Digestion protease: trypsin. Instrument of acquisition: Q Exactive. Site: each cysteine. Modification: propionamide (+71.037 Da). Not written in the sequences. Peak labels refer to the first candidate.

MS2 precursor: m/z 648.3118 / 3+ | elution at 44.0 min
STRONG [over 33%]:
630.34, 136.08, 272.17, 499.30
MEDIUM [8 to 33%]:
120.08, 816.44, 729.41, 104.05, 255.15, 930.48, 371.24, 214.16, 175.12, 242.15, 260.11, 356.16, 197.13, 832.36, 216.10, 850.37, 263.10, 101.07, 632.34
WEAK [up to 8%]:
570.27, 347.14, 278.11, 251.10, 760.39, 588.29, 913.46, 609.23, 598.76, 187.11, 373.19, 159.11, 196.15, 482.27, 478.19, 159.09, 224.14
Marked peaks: 175.12 [y1 +R]; 272.17 [y2 +P]; 371.24 [y3 +V]; 499.30 [y4 +Q]; 630.34 [y5 +M]; 729.41 [y6 +V]; 816.44 [y7 +S]; 930.48 [y8 +N]; 242.15 [b2 +QL]; 373.19 [b3 +M]; 588.29 [b5 +SQ]; 850.37 [b7 +FD]; 255.15 [y2-17]; 482.27 [y4-17]; 913.46 [y8-17]; 224.14 [b2-18]; 356.16 [b3-17]; 570.27 [b5-18]; 832.36 [b7-18]; 101.07 [a1]; 214.16 [a2]; 159.11 [SV-28 internal]; 187.11 [SV internal]; 197.13 [VP internal]; 216.10 [SQ internal]; 260.11 [MQ internal]; 263.10 [FD internal]; 278.11 [YN internal]; 347.14 [MSQ internal]; 104.05 [Imm-M]; 120.08 [Imm-F]; 136.08 [Imm-Y]
Candidate: QLMSQFDYNSVMQVPR - firm, 99%
PTMs: none
Formula: C84H131N23O26S2
Matched intensity: 92%
Bonds covered: 12 of 15
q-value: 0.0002
Measured neutral mass: 1941.914 Da
Stretches of unproven order: Q1-L2, S4-Q5, F6-D7